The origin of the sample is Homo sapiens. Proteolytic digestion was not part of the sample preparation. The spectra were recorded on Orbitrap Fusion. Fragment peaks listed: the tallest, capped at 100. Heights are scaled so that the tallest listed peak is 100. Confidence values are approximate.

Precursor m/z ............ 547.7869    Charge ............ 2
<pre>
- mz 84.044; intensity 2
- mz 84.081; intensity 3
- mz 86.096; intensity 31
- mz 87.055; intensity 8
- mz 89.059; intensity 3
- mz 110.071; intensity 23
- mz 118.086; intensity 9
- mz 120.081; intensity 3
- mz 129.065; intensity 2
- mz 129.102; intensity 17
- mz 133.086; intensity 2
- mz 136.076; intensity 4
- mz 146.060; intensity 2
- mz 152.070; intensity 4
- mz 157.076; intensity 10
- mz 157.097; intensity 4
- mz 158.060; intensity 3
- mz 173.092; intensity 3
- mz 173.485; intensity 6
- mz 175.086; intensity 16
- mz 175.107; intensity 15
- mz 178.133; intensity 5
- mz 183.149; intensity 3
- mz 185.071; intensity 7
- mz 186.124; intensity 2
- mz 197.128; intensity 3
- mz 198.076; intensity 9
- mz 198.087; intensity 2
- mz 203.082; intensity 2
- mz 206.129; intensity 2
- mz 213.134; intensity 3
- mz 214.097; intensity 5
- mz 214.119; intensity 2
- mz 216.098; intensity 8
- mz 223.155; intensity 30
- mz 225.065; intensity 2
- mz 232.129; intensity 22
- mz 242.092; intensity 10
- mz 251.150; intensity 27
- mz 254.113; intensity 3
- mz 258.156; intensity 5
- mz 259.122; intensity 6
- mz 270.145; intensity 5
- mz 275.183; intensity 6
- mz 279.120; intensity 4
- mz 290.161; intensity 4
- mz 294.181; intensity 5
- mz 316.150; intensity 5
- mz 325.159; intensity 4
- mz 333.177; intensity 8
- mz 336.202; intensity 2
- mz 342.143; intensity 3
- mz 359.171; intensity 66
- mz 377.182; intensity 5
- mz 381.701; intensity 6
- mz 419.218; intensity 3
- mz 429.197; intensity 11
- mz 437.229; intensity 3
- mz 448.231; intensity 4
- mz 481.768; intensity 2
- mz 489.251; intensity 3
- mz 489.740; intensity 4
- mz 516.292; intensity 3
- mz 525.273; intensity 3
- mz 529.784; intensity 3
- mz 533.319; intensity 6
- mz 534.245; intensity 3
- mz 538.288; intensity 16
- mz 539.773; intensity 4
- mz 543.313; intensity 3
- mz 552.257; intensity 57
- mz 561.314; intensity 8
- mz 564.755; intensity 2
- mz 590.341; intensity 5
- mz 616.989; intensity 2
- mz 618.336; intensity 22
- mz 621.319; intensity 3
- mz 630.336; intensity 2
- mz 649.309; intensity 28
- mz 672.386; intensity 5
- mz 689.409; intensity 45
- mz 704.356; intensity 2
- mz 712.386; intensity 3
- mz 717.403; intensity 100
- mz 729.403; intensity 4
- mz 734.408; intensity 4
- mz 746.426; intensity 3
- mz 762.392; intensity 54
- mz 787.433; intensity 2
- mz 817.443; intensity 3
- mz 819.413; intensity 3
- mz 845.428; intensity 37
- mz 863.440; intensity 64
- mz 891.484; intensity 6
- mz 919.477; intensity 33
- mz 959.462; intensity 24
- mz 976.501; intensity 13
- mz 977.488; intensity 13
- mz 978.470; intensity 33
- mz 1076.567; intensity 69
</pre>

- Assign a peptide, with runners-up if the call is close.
  * HIWDPLTNV, probability 0.99

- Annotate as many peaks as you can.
  Imm-L/I (86.096); Imm-N (87.055); Imm-H (110.071); y1 (118.086); y2-H2O (214.119); a2 (223.155); y2 (232.129); b2 (251.150); y3-NH3 (316.150); b5^2 (325.159); y3 (333.177); b6^2 (381.701); b3-H2O (419.218); b3 (437.229); b4-H2O (534.245); y5 (543.313); b4 (552.257); b5 (649.309); b6 (762.392); b7-H2O (845.428); b7 (863.440); b8 (977.488)